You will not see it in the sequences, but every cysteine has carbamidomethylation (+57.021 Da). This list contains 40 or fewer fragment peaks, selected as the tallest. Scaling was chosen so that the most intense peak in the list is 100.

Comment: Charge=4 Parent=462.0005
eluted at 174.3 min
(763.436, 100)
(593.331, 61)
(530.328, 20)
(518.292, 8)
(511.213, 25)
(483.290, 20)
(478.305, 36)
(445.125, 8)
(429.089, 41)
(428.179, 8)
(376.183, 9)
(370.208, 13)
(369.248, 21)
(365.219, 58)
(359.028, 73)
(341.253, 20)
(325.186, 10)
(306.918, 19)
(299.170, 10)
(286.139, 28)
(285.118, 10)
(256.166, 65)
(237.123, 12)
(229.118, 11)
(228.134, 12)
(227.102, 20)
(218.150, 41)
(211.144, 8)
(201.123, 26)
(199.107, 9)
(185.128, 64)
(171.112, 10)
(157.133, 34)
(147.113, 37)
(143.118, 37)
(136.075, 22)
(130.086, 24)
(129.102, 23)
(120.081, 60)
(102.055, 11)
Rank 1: LAALNPESNTAGLDIFAK (prob. 0.99)
PTMs: none | Calculated mass: 1843.9680 Da | Error: +2.7 ppm | Matched intensity: 77% | Cleavages seen: 10 of 17 | Protein's organism: Homo sapiens | Precursor neutral mass: 1843.973 Da | Stretches of unproven order: L1-A2, P6-A11, G12-L13
Peaks accounted for: 102.055 [Imm-E] | 120.081 [Imm-F] | 129.102 [y(1)-H2O+] | 130.086 [y(1)-NH3+] | 143.118 [int. GL-CO] | 147.113 [y(1)+] | 157.133 [a(2)+] | 171.112 [int. GL] | 185.128 [b(2)+] | 199.107 [int. PE-CO] | 201.123 [y(2)-NH3+] | 218.150 [y(2)+] | 227.102 [int. PE] | 228.134 [int. LN] | 229.118 [int. LD] | 256.166 [b(3)+] | 286.139 [int. GLD] | 299.170 [int. ALN] | 325.186 [int. LNP] | 341.253 [a(4)+] | 365.219 [y(3)+] | 369.248 [b(4)+] | 370.208 [int. AALN] | 428.179 [int. NPES] | 478.305 [y(4)+] | 483.290 [b(5)+] | 593.331 [y(5)+] | 763.436 [y(7)+]

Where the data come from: Sampled organism(s): Homo sapiens. Proteolytic enzyme: trypsin. Tandem mass spectra were obtained by HCD.